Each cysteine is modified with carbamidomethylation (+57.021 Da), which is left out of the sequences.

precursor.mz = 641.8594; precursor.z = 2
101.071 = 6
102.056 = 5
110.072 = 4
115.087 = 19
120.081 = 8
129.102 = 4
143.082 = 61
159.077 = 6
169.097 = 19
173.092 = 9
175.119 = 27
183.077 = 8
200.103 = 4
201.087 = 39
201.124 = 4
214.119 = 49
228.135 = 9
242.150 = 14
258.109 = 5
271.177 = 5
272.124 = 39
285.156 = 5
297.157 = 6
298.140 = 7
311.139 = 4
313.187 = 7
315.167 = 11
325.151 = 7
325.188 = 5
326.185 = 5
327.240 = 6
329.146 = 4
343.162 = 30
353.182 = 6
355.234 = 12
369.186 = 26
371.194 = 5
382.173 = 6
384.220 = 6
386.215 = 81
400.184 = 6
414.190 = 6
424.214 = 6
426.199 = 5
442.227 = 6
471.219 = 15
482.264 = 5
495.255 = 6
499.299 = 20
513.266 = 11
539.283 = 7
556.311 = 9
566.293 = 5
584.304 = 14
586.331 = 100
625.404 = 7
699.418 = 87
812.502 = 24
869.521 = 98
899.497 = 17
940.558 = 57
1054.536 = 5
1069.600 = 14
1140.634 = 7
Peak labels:
175.119: y1+
386.215: y4+
499.299: y5+
586.331: y6+
699.418: y7+
812.502: y8+
869.521: y9+
940.558: y10+
1069.600: y11+
1140.634: y12+
143.082: b2+
214.119: b3+
343.162: b4+
471.219: b6+
584.304: b7+
369.186: y4-NH3+
325.151: b4-H2O+
566.293: b7-H2O+
115.087: a2+
315.167: a4+
556.311: a7+
173.092: int AE-CO
183.077: int AE-H2O
201.087: int AE
201.124: int IS
242.150: int AGL
258.109: int EAG
272.124: int AAE
325.188: int LPGG
329.146: int AEAG
355.234: int AGLI
371.194: int EAGL
102.056: imm. E
Best candidate: AAAEAGLISLPGGR [high]
Mods: none | Calculated mass: 1281.7041 Da | Precursor error: +0.1 ppm | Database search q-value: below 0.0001 | Measured neutral mass: 1281.704 Da | Residues whose order the peaks leave open: P11-G13

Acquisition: Source organism: Paracoccus denitrificans PD1222. Experimental condition: strain: PD1222; material: cells; time: mid-exponential phase; extract: SDS lysate, tryptic peptides (SP3). Proteins were cut into peptides with trypsin. Mass spectrometer used: Q Exactive.